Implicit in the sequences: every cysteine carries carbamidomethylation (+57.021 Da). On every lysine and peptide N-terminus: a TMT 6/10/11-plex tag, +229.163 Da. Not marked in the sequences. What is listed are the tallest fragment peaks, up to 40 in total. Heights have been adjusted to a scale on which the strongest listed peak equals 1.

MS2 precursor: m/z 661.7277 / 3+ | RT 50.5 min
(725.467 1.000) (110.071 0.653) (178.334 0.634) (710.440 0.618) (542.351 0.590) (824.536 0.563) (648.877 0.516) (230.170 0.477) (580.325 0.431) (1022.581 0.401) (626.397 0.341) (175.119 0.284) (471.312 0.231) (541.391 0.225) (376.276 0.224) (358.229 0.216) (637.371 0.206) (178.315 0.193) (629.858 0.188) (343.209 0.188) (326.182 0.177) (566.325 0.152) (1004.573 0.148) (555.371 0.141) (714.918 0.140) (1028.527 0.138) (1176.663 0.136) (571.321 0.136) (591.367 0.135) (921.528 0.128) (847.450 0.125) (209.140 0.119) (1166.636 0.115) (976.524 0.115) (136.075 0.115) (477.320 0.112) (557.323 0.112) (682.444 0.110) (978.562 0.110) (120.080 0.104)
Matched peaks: y1 +R 175.119; y3 +PA 343.209; y6 +ALV 626.397; y7 +V 725.467; y8 +V 824.536; y13++ 637.371; b1 +Q 358.229; b2 +L 471.312; b3 +A 542.351; b5 +PA 710.440; b8 +PGG 921.528; b9 +T 1022.581; b10++ +H 580.325; b11++ +V 629.858; b13++ +VA 714.918; y3-NH3 326.182; b9-H2O 1004.573; b10-H2O++ 571.321; a5 682.444; H immonium 110.071; intact tag 230.170
Assignment: QLAPAPGGTHVVALVPAR
Probability correct: 99%
Formula: C87[13C]4H152N25[15N]O23 | Monoisotopic mass: 1982.1628 Da | Precursor error: -0.8 ppm | Cleavages seen: 12 of 17 | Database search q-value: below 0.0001 | From protein: WD repeat-containing protein 81 (WDR81, Q562E7) | Residues: 44-61 | Taxon: Homo sapiens | Precursor neutral mass: 1982.161 Da

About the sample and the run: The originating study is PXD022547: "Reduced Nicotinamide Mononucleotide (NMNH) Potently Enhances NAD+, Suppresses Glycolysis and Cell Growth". Taxon: Homo sapiens. The study tests whether reduced nicotinamide mononucleotide (NMNH) raises NAD+ and NADH more strongly than NMN and how it affects glycolysis, the TCA cycle and cell growth. Proteomics of human cultured cells treated with NMNH or control used TMT sixplex labelling, so each run holds a mix of conditions, apparently split into HPLC fractions. The sample: material: cultured cells. Cleavage enzyme: trypsin. How were the spectra acquired? On Orbitrap Fusion Lumos, using HCD.